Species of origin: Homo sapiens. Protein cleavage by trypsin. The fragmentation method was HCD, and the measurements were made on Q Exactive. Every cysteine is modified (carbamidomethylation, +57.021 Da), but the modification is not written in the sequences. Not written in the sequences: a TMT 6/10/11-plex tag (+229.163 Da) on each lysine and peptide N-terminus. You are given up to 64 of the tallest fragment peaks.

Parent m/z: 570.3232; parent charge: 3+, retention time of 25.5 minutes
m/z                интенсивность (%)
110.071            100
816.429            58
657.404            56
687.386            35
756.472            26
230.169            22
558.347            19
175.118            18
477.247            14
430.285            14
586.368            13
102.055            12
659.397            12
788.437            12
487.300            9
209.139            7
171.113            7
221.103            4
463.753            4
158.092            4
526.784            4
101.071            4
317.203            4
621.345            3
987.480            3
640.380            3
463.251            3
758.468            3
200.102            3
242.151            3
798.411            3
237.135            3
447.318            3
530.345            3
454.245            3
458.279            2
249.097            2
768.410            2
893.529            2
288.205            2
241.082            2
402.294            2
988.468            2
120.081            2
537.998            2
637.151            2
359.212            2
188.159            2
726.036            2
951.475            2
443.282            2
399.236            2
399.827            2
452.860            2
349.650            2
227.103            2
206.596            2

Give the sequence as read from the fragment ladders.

Converting the precursor at m/z 570.3232 (3+) to neutral mass gives 1707.948 Da.

We read the y series from the C-terminus, starting from water plus a proton (19.018):
y1 175.118: +156.100 = R
y2 288.205: +113.087 = L/I
y4 487.300: +199.095 = possibly A + Q
y5 586.368: +99.068 = V
y6 657.404: +71.036 = A
y7 756.472: +99.068 = V
y8 893.529: +137.057 = H
From the last y ion up to MH+: 815.43 = a gap, left open

b ions in order from the N-terminus, measured from a proton (1.007):
b1 317.203: +316.196 = S with the terminal +229.16
b2 430.285: +113.082 = L/I
b3 558.347: +128.062 = Q
b4 687.386: +129.039 = E
b5 816.429: +129.043 = E

Combined: SLQEEHVAV<gap 199.095>LR. These steps give only the mass of each gap. Leu and Ile weigh the same, so both are written L.

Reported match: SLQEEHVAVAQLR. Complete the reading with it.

Gap 199.095 -> AQ (199.096)
Its calculated mass is 1707.947 Da, and the precursor gives 1707.948.

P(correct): 99%
Ions assigned: 101.071 -> Imm-Q; 102.055 -> Imm-E; 110.071 -> Imm-H; 158.092 -> y(1)-NH3; 171.113 -> internal-VA; 175.118 -> y(1); 200.102 -> internal-AQ; 209.139 -> internal-HV-CO; 230.169 -> intact tag; 237.135 -> internal-HV; 242.151 -> internal-LQ; 288.205 -> y(2); 317.203 -> b(1); 399.236 -> y(3)-NH3; 402.294 -> a(2); 430.285 -> b(2); 477.247 -> b(6)^2+; 487.300 -> y(4); 526.784 -> b(7)^2+; 530.345 -> a(3); 558.347 -> b(3); 586.368 -> y(5); 640.380 -> y(6)-NH3; 657.404 -> y(6); 659.397 -> a(4); 687.386 -> b(4); 756.472 -> y(7); 788.437 -> a(5); 798.411 -> b(5)-H2O; 816.429 -> b(5); 893.529 -> y(8)